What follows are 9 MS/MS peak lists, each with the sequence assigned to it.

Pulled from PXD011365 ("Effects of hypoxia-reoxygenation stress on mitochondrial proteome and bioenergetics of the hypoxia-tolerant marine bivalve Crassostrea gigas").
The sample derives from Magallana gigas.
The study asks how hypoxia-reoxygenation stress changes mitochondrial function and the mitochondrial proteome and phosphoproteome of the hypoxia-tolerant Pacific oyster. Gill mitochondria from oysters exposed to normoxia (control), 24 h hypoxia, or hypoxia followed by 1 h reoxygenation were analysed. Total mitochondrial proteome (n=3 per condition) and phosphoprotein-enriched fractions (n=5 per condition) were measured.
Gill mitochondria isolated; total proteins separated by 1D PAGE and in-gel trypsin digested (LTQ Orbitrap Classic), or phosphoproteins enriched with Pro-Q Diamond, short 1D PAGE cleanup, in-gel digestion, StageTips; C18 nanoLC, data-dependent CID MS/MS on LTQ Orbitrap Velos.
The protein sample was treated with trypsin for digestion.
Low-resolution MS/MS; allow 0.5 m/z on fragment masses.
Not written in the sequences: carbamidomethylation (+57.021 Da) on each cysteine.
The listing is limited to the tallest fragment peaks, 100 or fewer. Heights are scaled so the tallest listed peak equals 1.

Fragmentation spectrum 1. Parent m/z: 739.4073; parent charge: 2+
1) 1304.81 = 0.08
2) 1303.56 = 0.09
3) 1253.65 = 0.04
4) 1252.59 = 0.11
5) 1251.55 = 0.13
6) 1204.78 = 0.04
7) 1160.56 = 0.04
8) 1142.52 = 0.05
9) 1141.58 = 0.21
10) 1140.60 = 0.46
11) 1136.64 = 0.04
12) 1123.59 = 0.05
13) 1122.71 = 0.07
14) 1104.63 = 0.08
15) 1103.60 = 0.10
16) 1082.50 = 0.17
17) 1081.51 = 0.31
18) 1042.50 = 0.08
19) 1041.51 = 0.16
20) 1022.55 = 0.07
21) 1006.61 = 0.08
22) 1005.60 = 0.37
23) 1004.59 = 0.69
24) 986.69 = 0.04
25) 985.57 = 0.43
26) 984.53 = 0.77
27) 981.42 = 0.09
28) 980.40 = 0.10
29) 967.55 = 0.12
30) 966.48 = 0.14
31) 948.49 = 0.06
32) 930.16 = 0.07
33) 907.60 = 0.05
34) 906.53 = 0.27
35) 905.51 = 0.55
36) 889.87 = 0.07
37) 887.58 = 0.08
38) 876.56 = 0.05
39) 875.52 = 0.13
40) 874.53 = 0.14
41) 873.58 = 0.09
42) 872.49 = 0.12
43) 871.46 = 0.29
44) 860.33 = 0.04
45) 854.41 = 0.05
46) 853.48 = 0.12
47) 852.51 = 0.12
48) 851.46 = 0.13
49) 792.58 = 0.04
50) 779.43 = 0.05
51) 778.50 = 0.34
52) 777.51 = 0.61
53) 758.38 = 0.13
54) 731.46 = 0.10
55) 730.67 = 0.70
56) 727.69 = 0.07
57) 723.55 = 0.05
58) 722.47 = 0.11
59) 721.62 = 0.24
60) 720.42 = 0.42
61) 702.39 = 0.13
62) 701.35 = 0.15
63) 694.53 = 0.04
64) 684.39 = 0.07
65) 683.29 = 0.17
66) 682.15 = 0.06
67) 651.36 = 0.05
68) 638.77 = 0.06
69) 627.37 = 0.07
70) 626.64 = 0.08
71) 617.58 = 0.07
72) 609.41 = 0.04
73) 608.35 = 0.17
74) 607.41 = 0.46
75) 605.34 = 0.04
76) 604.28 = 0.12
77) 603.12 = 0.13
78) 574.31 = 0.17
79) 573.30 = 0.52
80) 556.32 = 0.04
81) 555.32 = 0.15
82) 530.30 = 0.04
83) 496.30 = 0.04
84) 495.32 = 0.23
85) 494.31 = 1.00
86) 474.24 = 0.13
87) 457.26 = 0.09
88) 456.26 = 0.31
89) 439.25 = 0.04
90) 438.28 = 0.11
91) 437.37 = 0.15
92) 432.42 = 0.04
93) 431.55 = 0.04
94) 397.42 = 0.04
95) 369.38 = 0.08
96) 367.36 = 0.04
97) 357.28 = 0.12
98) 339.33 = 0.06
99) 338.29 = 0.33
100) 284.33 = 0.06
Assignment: DSATVVQGILGVYR
Estimated probability: 99%
Peaks accounted for: 338.29 [y2 +YR]; 437.37 [y3 +V]; 494.31 [y4 +G]; 607.41 [y5 +L]; 720.42 [y6 +I]; 777.51 [y7 +G]; 905.51 [y8 +Q]; 1004.59 [y9 +V]; 1103.60 [y10 +V]; 1204.78 [y11 +T]; 603.12 [y11 2+]; 474.24 [b5]; 573.30 [b6 +V]; 701.35 [b7 +Q]; 758.38 [b8 +G]; 871.46 [b9 +I]; 984.53 [b10 +L]; 1041.51 [b11 +G]; 1140.60 [b12 +V]; 1303.56 [b13 +Y]; 456.26 [b5-H2O]; 555.32 [b6-H2O]; 683.29 [b7-H2O]; 853.48 [b9-H2O]; 966.48 [b10-H2O]; 1122.71 [b12-H2O]; 730.67 [prec-H2O 2+]; 457.26 [b5-H2O 13C]; 495.32 [y4 13C]; 574.31 [b6 13C]; 608.35 [y5 13C]; 721.62 [y6 13C]; 778.50 [y7 13C]; 872.49 [b9 13C]; 906.53 [y8 13C]; 985.57 [b10 13C]; 1005.60 [y9 13C]; 1042.50 [b11 13C]; 1104.63 [y10 13C]; 1141.58 [b12 13C]

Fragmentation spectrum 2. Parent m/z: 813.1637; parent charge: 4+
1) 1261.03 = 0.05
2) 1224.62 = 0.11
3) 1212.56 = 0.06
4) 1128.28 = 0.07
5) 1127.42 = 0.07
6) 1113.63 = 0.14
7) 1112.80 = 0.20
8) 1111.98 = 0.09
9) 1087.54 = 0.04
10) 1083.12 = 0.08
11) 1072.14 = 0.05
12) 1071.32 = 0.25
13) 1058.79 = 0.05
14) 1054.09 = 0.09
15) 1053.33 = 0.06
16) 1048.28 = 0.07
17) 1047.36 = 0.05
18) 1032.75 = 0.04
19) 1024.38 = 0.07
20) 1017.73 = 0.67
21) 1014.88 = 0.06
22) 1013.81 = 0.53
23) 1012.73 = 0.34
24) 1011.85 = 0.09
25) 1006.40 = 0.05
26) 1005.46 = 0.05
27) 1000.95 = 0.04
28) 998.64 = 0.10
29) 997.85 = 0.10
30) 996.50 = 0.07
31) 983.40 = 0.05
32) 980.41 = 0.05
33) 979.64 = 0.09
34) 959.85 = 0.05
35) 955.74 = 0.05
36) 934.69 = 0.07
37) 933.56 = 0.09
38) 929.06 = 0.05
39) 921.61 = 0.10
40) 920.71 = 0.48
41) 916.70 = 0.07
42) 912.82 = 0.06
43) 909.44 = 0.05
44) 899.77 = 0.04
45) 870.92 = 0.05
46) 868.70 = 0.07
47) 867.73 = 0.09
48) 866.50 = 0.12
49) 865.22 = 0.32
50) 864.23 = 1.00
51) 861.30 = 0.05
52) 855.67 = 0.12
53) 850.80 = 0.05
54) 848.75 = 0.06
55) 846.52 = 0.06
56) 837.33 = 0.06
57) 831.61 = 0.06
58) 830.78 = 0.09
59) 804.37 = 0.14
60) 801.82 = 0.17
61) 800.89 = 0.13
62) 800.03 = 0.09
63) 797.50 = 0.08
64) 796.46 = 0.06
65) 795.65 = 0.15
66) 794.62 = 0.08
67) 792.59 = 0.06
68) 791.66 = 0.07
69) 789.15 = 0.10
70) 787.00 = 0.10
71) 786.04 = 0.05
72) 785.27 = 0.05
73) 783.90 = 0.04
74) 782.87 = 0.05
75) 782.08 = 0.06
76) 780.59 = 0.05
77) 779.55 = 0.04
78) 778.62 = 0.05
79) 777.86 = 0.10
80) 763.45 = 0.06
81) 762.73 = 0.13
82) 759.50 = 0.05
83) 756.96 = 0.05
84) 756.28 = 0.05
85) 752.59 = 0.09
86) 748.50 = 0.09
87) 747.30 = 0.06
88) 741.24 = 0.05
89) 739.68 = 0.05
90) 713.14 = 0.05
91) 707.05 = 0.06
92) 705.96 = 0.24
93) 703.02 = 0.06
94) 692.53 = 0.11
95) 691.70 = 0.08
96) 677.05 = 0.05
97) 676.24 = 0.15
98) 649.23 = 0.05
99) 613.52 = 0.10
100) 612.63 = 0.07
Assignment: AELEKDYM[Oxidation]IDWITNQVVQNITPDLEKK
Estimated probability: 99%
Peaks accounted for: 692.53 [y12 2+]; 864.23 [y15 2+ +TNQ]; 920.71 [y16 2+ +I]; 1013.81 [y17 2+ +W]; 676.24 [y17 3+]; 1071.32 [y18 2+ +D]; 996.50 [b8]; 1224.62 [b10 +ID]; 705.96 [b11 2+ +W]

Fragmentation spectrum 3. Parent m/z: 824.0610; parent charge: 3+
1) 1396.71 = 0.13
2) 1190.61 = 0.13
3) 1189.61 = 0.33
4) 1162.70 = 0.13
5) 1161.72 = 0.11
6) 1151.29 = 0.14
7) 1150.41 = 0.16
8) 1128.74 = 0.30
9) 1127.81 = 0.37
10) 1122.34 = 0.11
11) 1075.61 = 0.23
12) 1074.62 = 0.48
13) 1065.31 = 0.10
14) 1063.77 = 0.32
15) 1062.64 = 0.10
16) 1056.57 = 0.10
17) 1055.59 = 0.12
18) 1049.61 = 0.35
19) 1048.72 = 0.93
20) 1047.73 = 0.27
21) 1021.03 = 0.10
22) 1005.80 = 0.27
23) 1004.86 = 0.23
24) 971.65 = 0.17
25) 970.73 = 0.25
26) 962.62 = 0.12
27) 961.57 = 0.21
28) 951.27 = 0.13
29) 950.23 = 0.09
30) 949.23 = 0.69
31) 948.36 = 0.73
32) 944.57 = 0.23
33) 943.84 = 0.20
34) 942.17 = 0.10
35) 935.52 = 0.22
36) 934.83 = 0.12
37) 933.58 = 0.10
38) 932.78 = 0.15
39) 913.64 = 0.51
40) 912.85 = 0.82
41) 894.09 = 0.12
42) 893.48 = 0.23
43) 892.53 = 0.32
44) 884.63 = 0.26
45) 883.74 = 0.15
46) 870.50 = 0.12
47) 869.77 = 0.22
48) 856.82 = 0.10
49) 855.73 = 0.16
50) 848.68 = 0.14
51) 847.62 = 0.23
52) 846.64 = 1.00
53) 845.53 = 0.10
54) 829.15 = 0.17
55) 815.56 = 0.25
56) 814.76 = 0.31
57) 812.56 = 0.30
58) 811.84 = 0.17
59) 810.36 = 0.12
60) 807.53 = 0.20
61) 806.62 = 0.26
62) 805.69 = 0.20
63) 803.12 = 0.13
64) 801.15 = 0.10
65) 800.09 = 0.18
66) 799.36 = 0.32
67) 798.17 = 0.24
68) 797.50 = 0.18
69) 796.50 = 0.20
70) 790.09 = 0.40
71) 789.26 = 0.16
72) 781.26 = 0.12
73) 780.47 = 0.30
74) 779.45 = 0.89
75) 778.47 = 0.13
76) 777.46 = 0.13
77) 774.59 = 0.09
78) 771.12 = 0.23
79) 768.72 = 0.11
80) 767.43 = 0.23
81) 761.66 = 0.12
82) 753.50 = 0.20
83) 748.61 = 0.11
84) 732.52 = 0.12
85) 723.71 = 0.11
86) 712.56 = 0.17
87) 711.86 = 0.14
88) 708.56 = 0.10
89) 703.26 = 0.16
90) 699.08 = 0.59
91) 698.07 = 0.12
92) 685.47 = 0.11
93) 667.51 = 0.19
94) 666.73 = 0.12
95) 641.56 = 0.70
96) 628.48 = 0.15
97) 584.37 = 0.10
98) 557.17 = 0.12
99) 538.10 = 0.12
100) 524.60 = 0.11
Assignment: NVQELTEFIDPEYLPEEYGGK
Estimated probability: 99%
Peaks accounted for: 779.45 [y7]; 892.53 [y8 +L]; 1055.59 [y9 +Y]; 641.56 [y11 2+ +PE]; 1396.71 [y12 +D]; 699.08 [y12 2+]; 829.15 [y14 2+ +FI]; 1065.31 [y18 2+]; 584.37 [b5]; 685.47 [b6 +T]; 961.57 [b8 +EF]; 1074.62 [b9 +I]; 1189.61 [b10 +D]; 708.56 [b12 2+ +PE]; 790.09 [b13 2+ +Y]; 846.64 [b14 2+ +L]; 1162.70 [b20 2+]; 796.50 [b7-H2O]; 780.47 [y7 13C]; 962.62 [b8 13C]; 1075.61 [b9 13C]; 1190.61 [b10 13C]

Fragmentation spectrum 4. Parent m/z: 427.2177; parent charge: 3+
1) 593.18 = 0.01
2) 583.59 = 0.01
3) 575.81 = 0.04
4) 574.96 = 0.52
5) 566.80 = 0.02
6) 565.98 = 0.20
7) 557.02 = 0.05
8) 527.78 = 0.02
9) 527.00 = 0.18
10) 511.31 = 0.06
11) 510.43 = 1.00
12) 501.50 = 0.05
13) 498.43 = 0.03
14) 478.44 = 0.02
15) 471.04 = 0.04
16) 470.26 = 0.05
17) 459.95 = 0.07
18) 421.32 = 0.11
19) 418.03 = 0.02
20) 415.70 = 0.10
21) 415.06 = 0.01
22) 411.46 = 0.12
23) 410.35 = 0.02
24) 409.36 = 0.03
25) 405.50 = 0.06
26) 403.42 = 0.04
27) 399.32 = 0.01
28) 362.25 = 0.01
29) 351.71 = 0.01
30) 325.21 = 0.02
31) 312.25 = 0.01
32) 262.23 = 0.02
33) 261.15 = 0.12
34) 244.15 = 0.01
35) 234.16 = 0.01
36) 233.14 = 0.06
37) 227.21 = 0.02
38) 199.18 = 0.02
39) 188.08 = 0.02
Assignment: METLMEELKR
Estimated probability: 90%
Peaks accounted for: 403.42 [y6 2+]; 459.95 [y7 2+ +L]; 510.43 [y8 2+ +T]; 574.96 [y9 2+ +E]; 261.15 [b2 +ME]; 565.98 [y9-H2O 2+]; 233.14 [a2]; 421.32 [prec-H2O 3+]

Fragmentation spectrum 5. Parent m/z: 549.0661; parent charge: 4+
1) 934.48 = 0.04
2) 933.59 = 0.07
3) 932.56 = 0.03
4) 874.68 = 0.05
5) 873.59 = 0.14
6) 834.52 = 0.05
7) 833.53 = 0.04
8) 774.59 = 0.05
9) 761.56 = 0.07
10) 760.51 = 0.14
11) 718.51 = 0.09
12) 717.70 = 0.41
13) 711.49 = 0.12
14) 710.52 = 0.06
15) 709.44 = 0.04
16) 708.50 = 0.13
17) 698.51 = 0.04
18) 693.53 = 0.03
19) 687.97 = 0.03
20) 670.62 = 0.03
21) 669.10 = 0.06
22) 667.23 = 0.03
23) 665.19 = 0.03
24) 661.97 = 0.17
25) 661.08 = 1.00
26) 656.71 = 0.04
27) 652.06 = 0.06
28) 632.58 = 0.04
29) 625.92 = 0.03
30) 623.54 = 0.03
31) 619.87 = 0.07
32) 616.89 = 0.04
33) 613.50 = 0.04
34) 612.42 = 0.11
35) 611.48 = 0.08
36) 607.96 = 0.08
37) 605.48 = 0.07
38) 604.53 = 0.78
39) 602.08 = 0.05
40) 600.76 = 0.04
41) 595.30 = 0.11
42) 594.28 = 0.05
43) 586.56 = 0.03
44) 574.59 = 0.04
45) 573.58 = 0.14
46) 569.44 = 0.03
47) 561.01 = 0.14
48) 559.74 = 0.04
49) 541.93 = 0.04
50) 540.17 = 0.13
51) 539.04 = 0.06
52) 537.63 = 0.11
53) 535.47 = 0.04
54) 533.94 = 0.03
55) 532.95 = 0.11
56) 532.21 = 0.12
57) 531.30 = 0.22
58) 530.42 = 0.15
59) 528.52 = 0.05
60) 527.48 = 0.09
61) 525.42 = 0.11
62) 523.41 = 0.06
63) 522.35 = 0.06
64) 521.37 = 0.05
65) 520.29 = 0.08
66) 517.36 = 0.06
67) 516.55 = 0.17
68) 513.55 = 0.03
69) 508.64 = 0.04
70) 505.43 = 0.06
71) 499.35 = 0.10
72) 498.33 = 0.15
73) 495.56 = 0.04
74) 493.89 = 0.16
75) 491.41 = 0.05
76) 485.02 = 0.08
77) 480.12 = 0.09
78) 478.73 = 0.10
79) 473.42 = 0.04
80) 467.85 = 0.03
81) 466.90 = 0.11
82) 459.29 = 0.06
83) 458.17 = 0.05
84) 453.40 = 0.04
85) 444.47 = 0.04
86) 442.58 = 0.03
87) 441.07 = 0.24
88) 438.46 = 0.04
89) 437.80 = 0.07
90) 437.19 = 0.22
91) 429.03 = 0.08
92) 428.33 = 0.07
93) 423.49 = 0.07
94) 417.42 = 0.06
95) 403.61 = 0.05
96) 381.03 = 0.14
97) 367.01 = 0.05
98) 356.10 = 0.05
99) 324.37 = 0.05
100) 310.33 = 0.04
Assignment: VIHSLPLLLSAIQVFYHDK
Estimated probability: 99%
Peaks accounted for: 525.42 [y8 2+]; 561.01 [y9 2+ +A]; 604.53 [y10 2+ +S]; 661.08 [y11 2+ +L]; 441.07 [y11 3+]; 717.70 [y12 2+ +L]; 478.73 [y12 3+]; 437.19 [b4]; 760.51 [b7 +LPL]; 873.59 [b8 +L]; 493.89 [b9 2+ +L]; 537.63 [b10 2+ +S]; 485.02 [b9-H2O 2+]; 761.56 [b7 13C]; 874.68 [b8 13C]

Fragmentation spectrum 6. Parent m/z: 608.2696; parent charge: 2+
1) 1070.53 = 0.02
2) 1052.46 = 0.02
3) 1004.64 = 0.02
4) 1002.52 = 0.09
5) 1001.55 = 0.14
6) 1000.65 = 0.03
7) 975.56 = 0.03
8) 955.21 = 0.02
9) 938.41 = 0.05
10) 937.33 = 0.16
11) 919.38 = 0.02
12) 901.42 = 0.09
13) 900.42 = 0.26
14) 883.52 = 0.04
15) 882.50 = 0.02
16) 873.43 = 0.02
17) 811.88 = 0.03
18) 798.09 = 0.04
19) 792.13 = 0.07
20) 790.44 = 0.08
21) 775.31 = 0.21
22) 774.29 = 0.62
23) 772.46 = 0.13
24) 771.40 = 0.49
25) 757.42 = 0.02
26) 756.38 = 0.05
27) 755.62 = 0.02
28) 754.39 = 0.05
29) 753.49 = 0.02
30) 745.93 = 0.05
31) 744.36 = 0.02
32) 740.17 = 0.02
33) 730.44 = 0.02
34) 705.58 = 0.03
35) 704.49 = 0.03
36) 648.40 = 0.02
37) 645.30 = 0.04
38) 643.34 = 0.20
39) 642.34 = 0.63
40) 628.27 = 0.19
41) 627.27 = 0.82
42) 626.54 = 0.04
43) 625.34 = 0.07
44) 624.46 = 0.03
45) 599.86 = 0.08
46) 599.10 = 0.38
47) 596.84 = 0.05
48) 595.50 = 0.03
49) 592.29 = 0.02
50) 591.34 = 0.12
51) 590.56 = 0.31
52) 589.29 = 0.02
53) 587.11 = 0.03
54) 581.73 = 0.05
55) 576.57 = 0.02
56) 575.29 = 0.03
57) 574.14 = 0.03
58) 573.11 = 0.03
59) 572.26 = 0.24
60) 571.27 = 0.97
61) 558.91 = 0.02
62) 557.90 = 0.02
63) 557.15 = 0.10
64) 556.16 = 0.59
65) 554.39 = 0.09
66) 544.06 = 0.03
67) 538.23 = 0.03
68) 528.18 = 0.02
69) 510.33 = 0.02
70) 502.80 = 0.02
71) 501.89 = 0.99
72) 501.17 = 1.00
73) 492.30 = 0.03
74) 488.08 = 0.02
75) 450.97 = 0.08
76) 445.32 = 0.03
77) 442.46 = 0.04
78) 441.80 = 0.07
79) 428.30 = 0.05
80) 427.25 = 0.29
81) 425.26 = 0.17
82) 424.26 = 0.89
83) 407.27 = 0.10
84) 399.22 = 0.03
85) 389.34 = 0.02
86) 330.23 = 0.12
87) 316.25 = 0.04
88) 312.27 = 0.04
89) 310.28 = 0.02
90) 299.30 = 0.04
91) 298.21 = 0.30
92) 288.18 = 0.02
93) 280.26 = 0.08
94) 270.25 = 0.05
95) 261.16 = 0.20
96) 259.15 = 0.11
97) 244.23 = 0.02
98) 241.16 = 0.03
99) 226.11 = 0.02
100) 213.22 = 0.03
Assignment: EWEEAFYNK
Estimated probability: 99%
Peaks accounted for: 261.16 [y2 +NK]; 424.26 [y3 +Y]; 571.27 [y4 +F]; 642.34 [y5 +A]; 771.40 [y6 +E]; 900.42 [y7 +E]; 316.25 [b2 +EW]; 445.32 [b3 +E]; 645.30 [b5 +EA]; 407.27 [y3-NH3]; 625.34 [y5-NH3]; 754.39 [y6-NH3]; 882.50 [y7-H2O]; 298.21 [b2-H2O]; 427.25 [b3-H2O]; 556.16 [b4-H2O]; 627.27 [b5-H2O]; 774.29 [b6-H2O]; 937.33 [b7-H2O]; 1052.46 [b8-NH3]; 288.18 [a2]; 599.10 [prec-H2O 2+]; 425.26 [y3 13C]; 428.30 [b3-H2O 13C]; 557.15 [b4-H2O 13C]; 572.26 [y4 13C]; 628.27 [b5-H2O 13C]; 643.34 [y5 13C]; 772.46 [y6 13C]; 775.31 [b6-H2O 13C]; 901.42 [y7 13C]; 938.41 [b7-H2O 13C]

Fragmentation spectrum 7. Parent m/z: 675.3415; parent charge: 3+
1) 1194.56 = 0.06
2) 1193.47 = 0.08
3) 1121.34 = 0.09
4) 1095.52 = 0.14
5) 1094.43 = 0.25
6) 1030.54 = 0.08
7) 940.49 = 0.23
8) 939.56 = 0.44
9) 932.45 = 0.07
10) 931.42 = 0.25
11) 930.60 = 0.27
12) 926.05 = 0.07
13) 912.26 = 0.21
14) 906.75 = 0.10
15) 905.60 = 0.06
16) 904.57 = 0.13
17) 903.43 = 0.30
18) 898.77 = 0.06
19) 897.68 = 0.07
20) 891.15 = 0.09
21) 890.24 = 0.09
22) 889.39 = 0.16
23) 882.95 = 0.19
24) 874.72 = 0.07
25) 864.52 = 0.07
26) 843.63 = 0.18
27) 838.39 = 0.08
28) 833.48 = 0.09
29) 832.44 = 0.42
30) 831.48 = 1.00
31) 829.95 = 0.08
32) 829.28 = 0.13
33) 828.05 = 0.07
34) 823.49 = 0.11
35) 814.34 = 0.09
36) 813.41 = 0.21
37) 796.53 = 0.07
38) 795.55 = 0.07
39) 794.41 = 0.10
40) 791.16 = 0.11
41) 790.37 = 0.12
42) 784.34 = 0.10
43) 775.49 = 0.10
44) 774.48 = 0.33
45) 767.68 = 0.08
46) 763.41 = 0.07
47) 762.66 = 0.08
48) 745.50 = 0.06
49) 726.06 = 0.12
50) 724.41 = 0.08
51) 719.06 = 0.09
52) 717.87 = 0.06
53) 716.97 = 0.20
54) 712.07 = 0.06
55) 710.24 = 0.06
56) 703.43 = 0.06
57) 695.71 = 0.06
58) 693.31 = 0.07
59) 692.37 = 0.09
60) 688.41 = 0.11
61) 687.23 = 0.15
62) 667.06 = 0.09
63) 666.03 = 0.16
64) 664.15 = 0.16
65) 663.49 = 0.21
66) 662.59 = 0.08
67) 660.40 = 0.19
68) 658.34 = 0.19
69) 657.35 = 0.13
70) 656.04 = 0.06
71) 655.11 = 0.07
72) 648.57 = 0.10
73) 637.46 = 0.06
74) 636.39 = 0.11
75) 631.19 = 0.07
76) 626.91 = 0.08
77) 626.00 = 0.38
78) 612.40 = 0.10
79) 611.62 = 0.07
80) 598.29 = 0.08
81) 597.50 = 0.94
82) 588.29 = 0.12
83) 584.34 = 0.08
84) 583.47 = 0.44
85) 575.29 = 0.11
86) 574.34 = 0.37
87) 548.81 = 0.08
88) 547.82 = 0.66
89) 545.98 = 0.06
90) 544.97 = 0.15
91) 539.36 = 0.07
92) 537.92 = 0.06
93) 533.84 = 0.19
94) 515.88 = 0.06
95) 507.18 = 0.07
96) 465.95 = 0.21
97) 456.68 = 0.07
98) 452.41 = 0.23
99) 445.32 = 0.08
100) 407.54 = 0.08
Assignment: YGETHPVFYVGSLENAIK
Estimated probability: 99%
Peaks accounted for: 445.32 [y4]; 574.34 [y5 +E]; 774.48 [y7 +SL]; 831.48 [y8 +G]; 465.95 [y9 2+ +V]; 719.06 [y13 2+]; 588.29 [b5]; 784.34 [b7 +PV]; 1094.43 [b9 +FY]; 597.50 [b10 2+ +V]; 626.00 [b11 2+ +G]; 726.06 [b13 2+ +SL]; 790.37 [b14 2+ +E]; 882.95 [b16 2+ +NA]; 939.56 [b17 2+ +I]; 813.41 [y8-H2O]; 716.97 [b13-H2O 2+]; 657.35 [a6]; 903.43 [a8]; 930.60 [y9 or b17-H2O 2+]; 575.29 [y5 13C]; 775.49 [y7 13C]; 814.34 [y8-H2O 13C]; 832.44 [y8 13C]; 1095.52 [b9 13C]

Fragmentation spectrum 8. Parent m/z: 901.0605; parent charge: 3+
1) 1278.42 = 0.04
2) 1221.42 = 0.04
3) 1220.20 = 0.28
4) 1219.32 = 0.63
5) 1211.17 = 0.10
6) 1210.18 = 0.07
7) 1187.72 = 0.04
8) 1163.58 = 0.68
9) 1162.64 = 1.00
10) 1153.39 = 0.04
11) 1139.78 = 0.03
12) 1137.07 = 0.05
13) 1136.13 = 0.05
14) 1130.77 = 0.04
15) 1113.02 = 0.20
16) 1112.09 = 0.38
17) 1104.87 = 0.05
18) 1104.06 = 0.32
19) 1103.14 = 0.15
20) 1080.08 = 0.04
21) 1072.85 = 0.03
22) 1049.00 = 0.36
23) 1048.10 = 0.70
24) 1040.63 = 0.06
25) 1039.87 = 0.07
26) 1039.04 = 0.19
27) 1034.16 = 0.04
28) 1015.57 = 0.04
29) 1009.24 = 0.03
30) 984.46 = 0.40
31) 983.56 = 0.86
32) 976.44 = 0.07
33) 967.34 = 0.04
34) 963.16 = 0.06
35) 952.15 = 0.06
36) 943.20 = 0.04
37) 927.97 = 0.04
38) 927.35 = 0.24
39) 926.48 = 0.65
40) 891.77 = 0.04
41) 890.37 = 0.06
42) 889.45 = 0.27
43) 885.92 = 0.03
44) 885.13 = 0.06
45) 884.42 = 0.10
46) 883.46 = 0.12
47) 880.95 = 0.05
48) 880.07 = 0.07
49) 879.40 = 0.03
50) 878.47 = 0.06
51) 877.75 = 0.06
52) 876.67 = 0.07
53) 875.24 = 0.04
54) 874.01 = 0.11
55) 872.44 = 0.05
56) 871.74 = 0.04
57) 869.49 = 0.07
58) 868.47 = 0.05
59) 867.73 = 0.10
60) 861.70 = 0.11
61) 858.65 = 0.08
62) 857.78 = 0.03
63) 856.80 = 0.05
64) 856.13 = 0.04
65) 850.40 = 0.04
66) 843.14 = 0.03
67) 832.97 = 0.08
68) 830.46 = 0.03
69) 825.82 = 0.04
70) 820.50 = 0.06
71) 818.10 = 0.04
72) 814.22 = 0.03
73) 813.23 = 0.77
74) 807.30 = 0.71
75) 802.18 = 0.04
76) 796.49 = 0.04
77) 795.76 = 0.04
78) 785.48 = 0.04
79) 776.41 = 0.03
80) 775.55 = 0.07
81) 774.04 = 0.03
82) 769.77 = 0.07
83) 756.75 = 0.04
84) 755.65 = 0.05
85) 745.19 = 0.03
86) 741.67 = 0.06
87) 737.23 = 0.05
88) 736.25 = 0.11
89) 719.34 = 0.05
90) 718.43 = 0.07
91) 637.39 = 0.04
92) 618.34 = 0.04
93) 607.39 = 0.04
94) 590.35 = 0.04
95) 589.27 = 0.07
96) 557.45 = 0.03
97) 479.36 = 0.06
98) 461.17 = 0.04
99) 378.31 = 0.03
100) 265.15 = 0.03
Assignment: TYLTQENPDEEEDEEIEQM[Oxidation]KSK
Estimated probability: 99%
Peaks accounted for: 637.39 [y5]; 926.48 [y15 2+]; 983.56 [y16 2+ +N]; 1048.10 [y17 2+ +E]; 1112.09 [y18 2+ +Q]; 1162.64 [y19 2+ +T]; 1219.32 [y20 2+ +L]; 813.23 [y20 3+]; 867.73 [y21 3+ +Y]; 265.15 [b2 +TY]; 378.31 [b3 +L]; 479.36 [b4 +T]; 607.39 [b5 +Q]; 736.25 [b6 +E]; 850.40 [b7 +N]; 1039.04 [y17-H2O 2+]; 1103.14 [y18-H2O 2+]; 737.23 [b6 13C]

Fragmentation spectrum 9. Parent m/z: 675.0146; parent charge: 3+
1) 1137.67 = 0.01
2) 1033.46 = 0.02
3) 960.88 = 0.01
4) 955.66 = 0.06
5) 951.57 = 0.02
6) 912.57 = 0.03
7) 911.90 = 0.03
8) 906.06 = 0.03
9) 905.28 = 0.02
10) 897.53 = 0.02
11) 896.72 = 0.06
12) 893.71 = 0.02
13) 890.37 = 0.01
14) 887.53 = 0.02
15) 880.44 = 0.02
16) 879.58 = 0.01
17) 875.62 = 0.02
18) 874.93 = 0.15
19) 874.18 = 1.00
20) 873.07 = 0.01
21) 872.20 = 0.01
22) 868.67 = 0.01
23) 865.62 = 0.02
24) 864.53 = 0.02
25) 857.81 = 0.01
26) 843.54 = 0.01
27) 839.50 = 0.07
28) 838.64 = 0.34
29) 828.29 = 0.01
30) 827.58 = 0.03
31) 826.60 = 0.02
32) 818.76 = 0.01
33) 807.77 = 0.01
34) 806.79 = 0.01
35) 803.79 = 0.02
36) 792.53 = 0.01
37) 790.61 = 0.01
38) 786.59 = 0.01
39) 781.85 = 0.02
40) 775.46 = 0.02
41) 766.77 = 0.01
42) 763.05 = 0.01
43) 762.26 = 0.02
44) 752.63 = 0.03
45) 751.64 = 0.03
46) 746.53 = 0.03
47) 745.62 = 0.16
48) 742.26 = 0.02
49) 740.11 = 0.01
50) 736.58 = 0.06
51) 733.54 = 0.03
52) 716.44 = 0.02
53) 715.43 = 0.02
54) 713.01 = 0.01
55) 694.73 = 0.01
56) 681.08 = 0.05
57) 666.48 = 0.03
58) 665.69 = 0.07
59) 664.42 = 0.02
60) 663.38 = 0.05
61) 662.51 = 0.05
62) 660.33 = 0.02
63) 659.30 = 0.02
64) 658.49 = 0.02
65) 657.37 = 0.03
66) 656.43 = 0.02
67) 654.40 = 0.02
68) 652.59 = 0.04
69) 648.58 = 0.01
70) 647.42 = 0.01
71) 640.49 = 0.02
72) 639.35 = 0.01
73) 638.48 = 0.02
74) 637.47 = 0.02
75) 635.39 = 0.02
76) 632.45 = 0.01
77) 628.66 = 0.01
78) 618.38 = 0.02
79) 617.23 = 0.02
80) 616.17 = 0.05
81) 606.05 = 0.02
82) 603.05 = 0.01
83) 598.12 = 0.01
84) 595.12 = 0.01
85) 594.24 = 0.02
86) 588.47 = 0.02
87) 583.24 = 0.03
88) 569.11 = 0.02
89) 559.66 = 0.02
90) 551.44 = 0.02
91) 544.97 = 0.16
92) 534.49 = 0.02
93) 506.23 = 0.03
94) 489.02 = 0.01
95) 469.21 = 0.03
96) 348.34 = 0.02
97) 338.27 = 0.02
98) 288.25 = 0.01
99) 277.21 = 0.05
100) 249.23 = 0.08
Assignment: LYAWEPSFQDKIQEIR
Estimated probability: 99%
Peaks accounted for: 544.97 [y4]; 681.08 [y11 2+]; 745.62 [y12 2+ +E]; 838.64 [y13 2+ +W]; 874.18 [y14 2+ +A]; 955.66 [y15 2+ +Y]; 277.21 [b2 +LY]; 348.34 [b3 +A]; 663.38 [b5 +WE]; 640.49 [y5-H2O]; 249.23 [a2]; 664.42 [b5 13C]